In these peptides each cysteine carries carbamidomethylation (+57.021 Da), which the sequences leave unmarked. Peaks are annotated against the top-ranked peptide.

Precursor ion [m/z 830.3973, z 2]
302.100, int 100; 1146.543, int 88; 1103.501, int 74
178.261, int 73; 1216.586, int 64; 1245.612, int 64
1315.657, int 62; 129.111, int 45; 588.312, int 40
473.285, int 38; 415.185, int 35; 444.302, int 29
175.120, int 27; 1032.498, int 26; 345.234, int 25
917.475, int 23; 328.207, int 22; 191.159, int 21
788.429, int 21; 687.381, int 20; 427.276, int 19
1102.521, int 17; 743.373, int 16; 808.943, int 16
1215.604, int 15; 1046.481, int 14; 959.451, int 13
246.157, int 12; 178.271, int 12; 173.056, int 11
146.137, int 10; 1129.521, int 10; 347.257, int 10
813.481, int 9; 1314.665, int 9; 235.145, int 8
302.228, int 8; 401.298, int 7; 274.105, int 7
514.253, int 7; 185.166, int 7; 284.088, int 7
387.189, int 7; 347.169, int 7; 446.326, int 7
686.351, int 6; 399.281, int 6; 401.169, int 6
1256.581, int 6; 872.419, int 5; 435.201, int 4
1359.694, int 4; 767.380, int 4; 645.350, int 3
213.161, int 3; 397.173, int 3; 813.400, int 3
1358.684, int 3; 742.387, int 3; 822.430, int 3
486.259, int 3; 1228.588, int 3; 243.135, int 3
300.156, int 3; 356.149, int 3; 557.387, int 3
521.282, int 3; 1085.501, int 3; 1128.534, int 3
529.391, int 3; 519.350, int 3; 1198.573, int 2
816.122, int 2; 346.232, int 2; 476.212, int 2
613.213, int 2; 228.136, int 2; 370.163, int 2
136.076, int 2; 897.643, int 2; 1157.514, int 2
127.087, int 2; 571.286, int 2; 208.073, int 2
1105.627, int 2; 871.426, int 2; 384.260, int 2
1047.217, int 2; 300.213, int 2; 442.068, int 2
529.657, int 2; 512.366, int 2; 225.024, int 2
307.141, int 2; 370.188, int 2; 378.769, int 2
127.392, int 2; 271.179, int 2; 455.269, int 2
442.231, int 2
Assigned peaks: 175.120 [y1] | 246.157 [y2] | 473.285 [y4] | 588.312 [y5] | 687.381 [y6] | 788.429 [y7] | 917.475 [y8] | 1032.498 [y9] | 1146.543 [y10] | 1245.612 [y11] | 1358.684 [y12] | 173.056 [b2] | 302.100 [b3] | 415.185 [b4] | 514.253 [b5] | 571.286 [y5-17] | 1128.534 [y10-18] | 1129.521 [y10-17] | 1228.588 [y11-17] | 284.088 [b3-18] | 397.173 [b4-18] | 274.105 [a3] | 387.189 [a4] | 486.259 [a5] | 185.166 [internal IV-28] | 213.161 [internal IV] | 228.136 [internal QV] | 243.135 [internal EI] | 300.156 [internal GEI] | 442.231 [internal IVND] | 1359.694 [y12 13C]
Sequence: DGEIVNDETVDQVAR, very high
Elemental formula: C67H110N20O29 | Monoisotopic mass: 1658.7748 Da | Error: +3.2 ppm | Matched intensity: 44% | Protein match: Delta-aminolevulinic acid dehydratase (hemB, Q2KA29) | Protein positions: 146-160 | Species: Rhizobium etli | Measured neutral mass: 1658.780 Da | Residues whose order the peaks leave open: D1-G2, Q12-V13

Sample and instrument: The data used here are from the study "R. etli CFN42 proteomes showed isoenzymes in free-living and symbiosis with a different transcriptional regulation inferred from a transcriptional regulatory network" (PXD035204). organism=Rhizobium etli CFN 42. Experimental condition: strain: CFN42; material: bacteroids from root nodules; setting: symbiosis with Phaseolus vulgaris; time: 18 days post-inoculation. The proteins had been digested by trypsin. MS instrument: LTQ | fragmentation: HCD.